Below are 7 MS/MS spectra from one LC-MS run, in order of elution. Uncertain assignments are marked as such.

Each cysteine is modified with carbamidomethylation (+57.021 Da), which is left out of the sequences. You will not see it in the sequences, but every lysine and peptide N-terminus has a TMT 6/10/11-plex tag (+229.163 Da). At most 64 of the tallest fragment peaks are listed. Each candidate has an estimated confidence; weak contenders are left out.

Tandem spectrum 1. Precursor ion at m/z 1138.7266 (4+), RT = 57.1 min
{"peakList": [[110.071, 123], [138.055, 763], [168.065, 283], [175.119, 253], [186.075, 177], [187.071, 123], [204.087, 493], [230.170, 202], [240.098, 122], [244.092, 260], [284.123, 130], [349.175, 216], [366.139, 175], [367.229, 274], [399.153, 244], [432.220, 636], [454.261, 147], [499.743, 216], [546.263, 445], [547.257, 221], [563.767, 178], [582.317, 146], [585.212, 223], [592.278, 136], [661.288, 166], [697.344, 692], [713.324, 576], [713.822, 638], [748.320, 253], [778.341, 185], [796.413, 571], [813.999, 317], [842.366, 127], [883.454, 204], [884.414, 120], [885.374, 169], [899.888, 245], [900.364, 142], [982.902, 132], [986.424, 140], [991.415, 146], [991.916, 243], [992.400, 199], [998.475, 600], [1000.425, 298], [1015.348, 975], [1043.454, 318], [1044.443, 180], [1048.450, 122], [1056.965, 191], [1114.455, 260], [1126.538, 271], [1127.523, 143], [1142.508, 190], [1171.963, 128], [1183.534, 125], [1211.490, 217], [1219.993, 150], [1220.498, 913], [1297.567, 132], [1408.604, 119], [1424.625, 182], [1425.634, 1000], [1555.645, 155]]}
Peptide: HSQDVSDQGNEEQDSNIPN[Deamidated]GEGEGEEDPGEVGTHSN[Deamidated]NQER
Match confidence: 0.65
Alternatives: HSQDVSDQGNEEQDSNIPN[Deamidated]GEGEGEEDPGEVGTHSNN[Deamidated]QER (prob. 0.20); other (prob. 0.15)
Taxon: Canis lupus
Matched peaks for the first candidate:
110.071 imm H
175.119 y1+
187.071 internal GE
230.170 tag ion
244.092 internal QD
284.123 internal PGE
349.175 b4++
367.229 b1+
399.153 internal PN[Deamidated]GE
432.220 y3+
454.261 b2+
499.743 b7++
546.263 y4+
563.767 b8++
582.317 b3+
585.212 internal PN[Deamidated]GEGE
592.278 b9++
661.288 y5+
697.344 b4+
713.324 y13++
713.822 b11++
748.320 y6+
778.341 b12++
796.413 b5+
813.999 y23+++
842.366 b13++
883.454 b6+
885.374 y7+
899.888 b14++
986.424 y8+
991.415 b16-H2O++
991.916 b16-NH3++
998.475 b7+
1000.425 b16++
1043.454 y9+
1048.450 b17-NH3++
1056.965 b17++
1114.455 y21++
1126.538 b8+
1142.508 y10+
1171.963 y22++
1183.534 b9+
1211.490 y23-H2O++
1220.498 y23++
1408.604 b11-H2O+
1425.634 y13+
1555.645 b27-NH3++

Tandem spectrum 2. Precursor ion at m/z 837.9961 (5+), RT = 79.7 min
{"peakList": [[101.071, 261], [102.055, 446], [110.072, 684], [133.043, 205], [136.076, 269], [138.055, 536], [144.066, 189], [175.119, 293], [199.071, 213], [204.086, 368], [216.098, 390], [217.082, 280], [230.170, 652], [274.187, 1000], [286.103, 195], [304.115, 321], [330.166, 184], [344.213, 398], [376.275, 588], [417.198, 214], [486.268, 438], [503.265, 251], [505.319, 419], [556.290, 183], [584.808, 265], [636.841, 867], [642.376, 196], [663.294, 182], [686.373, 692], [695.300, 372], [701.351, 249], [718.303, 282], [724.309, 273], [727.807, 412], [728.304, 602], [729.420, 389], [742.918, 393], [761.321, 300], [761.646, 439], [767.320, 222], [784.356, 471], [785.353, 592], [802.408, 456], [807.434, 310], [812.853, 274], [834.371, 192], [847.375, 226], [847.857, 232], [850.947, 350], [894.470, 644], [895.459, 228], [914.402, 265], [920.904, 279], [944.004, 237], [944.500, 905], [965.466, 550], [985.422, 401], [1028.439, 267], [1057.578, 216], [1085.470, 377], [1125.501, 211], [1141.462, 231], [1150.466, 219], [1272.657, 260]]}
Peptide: ASDESNMHSHEIGSQ[Deamidated]ENSEVSSELVSQLSQSHEK
Match confidence: 0.70
Alternatives: ASDESN[Deamidated]MHSHEIGSQENSEVSSELVSQLSQSHEK (prob. 0.20)
Matched peaks for the first candidate:
101.071 imm Q
102.055 imm E
110.072 imm H
199.071 internal ES-H2O
216.098 internal SQ
217.082 internal ES
230.170 tag ion
286.103 internal SSE-H2O
304.115 internal SSE
330.166 internal SEL
376.275 y1+
417.198 internal SSEL
503.265 b3+
505.319 y2+
584.808 y8-NH3++
636.841 y9++
642.376 y3+
663.294 b10++
686.373 y10++
695.300 b17+++
724.309 b18+++
727.807 b11++
728.304 b11++ isotope
729.420 y4+
742.918 y11++
767.320 b19+++
784.356 b12++
807.434 y12++
812.853 b13++
847.375 b14-H2O++
847.857 b14-NH3++
850.947 y13++
894.470 y14++
920.904 b15++
944.004 y15++
944.500 y6+
985.422 b16++
1057.578 y7+
1141.462 b19-H2O++
1150.466 b19++
1272.657 y9+

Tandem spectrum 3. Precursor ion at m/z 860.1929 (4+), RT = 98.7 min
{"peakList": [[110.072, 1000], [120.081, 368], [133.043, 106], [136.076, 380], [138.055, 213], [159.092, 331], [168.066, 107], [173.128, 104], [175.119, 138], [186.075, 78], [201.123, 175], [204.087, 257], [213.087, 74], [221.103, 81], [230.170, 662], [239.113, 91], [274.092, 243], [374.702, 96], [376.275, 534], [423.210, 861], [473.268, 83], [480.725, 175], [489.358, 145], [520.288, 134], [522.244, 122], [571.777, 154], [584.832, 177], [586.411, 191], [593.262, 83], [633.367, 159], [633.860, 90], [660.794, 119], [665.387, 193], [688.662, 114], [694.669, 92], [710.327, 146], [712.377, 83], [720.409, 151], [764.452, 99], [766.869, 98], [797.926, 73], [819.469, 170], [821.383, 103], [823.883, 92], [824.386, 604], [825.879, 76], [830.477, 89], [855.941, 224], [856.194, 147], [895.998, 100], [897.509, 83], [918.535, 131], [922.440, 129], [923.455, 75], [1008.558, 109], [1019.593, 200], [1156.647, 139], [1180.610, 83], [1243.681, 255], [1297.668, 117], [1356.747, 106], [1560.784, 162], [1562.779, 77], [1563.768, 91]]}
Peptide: SCRPN[Deamidated]DVTCVLDPVHTISHTVVSLPTFR
Match confidence: 0.98
Molecular formula: C146[13C]4H242N41[15N]O46S2
Calculated mass: 3436.7434 Da
Taxon: Canis lupus
Order taken from the database: S1-N5, V7-C9, P13-V14, H15-T16, P25-F27
Matched peaks:
110.072 imm H
120.081 imm F
133.043 imm C(cam)
173.128 internal VT-CO
175.119 y1+
201.123 internal VT
213.087 internal PN[Deamidated]
221.103 internal HT-H2O
230.170 tag ion
239.113 internal HT
423.210 b5++
480.725 b6++
520.288 y4+
571.777 b8-H2O++
633.367 y5+
660.794 b9++
694.669 b16+++
710.327 b10++
712.377 b4-H2O+
720.409 y6+
766.869 b11++
797.926 y14++
819.469 y7+
824.386 b12++
855.941 p-NH3++++
856.194 p-NH3++++ isotope
895.998 y16++
918.535 y8+
922.440 b14++
1019.593 y9+
1156.647 y10+
1243.681 y11+
1356.747 y12+

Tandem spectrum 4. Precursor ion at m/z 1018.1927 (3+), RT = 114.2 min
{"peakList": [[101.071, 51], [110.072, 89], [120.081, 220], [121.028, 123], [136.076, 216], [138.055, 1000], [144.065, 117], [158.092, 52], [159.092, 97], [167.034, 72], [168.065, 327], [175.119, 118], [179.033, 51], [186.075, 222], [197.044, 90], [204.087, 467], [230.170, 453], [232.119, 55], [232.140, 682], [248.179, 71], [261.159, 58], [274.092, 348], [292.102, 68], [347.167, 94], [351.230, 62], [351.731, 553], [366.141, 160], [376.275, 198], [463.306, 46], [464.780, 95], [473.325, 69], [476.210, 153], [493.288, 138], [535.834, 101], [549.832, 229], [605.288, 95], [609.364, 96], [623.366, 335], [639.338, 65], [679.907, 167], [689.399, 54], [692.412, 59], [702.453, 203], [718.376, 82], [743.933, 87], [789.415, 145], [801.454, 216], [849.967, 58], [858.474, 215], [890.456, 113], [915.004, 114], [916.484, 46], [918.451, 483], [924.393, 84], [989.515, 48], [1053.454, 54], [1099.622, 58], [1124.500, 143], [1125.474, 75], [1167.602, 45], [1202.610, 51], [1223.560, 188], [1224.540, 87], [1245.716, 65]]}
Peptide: KDPEGLFLQDNIVAEFSVDEN[Deamidated]GR isolated at M+1
Match confidence: 0.90
Molecular formula: C129[13C]8H213N31[15N]2O45
Calculated mass: 3050.5602 Da
Order taken from the database: K1-D2, P3-E4, F16-D19
Matched peaks:
101.071 imm Q
120.081 imm F
158.092 y1-NH3+
175.119 y1+
230.170 tag ion
232.140 y2+
261.159 internal LF
347.167 y3+
351.731 b2++
464.780 b4++
476.210 y4+
493.288 b5++
549.832 b6++
623.366 b7++
679.907 b8++
702.453 b2+
743.933 b9++
801.454 b10++
849.967 b11-NH3++
858.474 b11++
915.004 b12++
924.393 y8+
1053.454 y9+
1124.500 y10+
1223.560 y11+
1245.716 b7+

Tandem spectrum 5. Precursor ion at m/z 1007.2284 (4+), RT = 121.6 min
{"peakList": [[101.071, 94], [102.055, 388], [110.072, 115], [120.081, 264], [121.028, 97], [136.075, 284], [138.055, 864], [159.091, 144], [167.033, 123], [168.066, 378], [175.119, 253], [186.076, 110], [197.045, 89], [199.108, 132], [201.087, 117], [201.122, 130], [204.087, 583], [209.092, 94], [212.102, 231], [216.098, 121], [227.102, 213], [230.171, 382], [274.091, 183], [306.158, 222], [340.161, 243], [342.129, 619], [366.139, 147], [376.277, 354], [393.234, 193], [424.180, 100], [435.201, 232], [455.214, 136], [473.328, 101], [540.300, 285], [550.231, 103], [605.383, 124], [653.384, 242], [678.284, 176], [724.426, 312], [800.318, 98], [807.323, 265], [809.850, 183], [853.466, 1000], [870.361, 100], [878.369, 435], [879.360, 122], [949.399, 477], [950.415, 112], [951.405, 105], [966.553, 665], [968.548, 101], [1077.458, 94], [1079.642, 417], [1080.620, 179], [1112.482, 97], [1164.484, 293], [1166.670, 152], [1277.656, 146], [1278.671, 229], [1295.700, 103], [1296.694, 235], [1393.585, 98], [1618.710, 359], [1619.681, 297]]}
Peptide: YFLAELLSEPNQTENDALEPEDLSQAAEQDEMR isolated at M+1
Match confidence: 0.95
Molecular formula: C169[13C]4H267N42[15N]O65S
Calculated mass: 4023.8734 Da
Taxon: Canis lupus
Order taken from the database: P10-E19, P20-L23
Matched peaks:
101.071 imm Q
102.055 imm E
120.081 imm F
136.075 imm Y
175.119 y1+
199.108 internal EP-CO
201.087 internal AE
201.122 internal LS
209.092 internal EP-H2O
212.102 internal PN
216.098 internal SQ
227.102 internal EP
230.171 tag ion
306.158 y2+
340.161 internal PNQ
342.129 internal PED
393.234 b1+
435.201 y3+
455.214 internal PEDL
540.300 b2+
550.231 y4+
653.384 b3+
678.284 y5+
724.426 b4+
807.323 y6+
809.850 y14++
853.466 b5+
878.369 y7+
949.399 y8+
966.553 b6+
1077.458 y9+
1079.642 b7+
1164.484 y10+
1166.670 b8+
1295.700 b9+
1296.694 b9+ isotope
1618.710 y14+

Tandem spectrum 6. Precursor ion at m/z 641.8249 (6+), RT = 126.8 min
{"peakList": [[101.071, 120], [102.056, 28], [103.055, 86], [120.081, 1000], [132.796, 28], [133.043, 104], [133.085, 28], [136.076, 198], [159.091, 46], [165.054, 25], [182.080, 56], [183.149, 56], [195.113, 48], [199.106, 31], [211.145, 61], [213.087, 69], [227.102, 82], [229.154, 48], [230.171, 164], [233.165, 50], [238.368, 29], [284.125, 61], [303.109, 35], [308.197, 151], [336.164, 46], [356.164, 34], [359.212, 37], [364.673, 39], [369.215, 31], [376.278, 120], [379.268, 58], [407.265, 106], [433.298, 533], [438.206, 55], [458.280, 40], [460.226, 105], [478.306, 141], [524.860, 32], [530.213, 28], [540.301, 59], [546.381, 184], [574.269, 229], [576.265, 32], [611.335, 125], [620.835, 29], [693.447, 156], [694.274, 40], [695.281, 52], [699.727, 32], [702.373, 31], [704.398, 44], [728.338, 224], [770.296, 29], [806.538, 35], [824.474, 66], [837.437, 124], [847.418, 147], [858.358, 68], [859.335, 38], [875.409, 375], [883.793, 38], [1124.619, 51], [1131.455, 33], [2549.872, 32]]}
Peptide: DDNPGFPPLVAPEPDALCAAFQDN[Deamidated]EQLFLGK isolated at M+1
Match confidence: 0.70
Alternatives: DDNPGFPPLVAPEPDALCAAFQ[Deamidated]DNEQLFLGK isolated at M+1 (prob. 0.15); other (prob. 0.15)
Taxon: Canis lupus
Matched peaks for the first candidate:
101.071 imm Q
102.056 imm E
120.081 imm F
133.043 imm C(cam)
183.149 internal PL-CO
195.113 internal PP
199.106 internal PE-CO
211.145 internal PL
213.087 internal PD
227.102 internal PE
230.171 tag ion
284.125 internal PDA
308.197 internal PPL
376.278 y1+
407.265 internal PPLV
433.298 y2+
460.226 b2+
478.306 internal PPLVA
546.381 y3+
574.269 b3+
693.447 y4+
702.373 y10-H2O++
728.338 b5+
806.538 y5+
847.418 a6+
875.409 b6+

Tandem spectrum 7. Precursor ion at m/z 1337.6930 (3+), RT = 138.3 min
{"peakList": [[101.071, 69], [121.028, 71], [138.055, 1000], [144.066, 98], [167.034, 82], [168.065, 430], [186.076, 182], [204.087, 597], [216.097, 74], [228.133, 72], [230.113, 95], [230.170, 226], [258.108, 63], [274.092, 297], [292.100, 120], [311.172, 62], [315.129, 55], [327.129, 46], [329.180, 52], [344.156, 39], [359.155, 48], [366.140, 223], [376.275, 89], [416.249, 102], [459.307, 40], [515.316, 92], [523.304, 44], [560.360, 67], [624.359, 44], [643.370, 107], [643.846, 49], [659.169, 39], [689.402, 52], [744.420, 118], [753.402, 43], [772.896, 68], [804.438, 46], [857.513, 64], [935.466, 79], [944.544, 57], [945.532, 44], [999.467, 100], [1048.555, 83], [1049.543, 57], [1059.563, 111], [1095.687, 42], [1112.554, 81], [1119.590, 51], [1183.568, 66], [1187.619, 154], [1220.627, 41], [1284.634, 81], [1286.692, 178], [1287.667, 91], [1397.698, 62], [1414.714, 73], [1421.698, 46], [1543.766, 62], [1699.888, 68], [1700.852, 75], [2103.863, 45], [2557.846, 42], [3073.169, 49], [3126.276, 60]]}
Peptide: WVQTLSDQVQEGVLNTQVTQELTALMDETM[Oxidation]K isolated at M+1
Match confidence: 0.90
Molecular formula: C167[13C]8H287N41[15N]2O59S2
Calculated mass: 4009.0430 Da
Order taken from the database: Q10-E11, G12-V13, L14-E21, M26-D27
Matched peaks:
101.071 imm Q
230.170 tag ion
311.172 internal VQT-H2O
315.129 internal QEG
329.180 internal VQT
344.156 internal NTQ
359.155 internal TQE
376.275 y1+
416.249 b1+
515.316 b2+
523.304 y2+
560.360 y3-CH4SO+
624.359 y3+
643.370 b3+
689.402 y4-CH4SO+
744.420 b4+
753.402 y4+
857.513 b5+
935.466 y6-CH4SO+
944.544 b6+
999.467 y6+
1048.555 y7-CH4SO+
1059.563 b7+
1112.554 y7+
1119.590 y8-CH4SO+
1183.568 y8+
1187.619 b8+
1284.634 y9+
1286.692 b9+
1397.698 y10+
1543.766 b11+
1699.888 b13+

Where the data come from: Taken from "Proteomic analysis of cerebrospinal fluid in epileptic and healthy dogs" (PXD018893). Derived from Canis lupus familiaris. Conditions of this sample: material: cerebrospinal fluid. Proteolytic enzyme: trypsin. The mass spectrometer was Q Exactive Plus.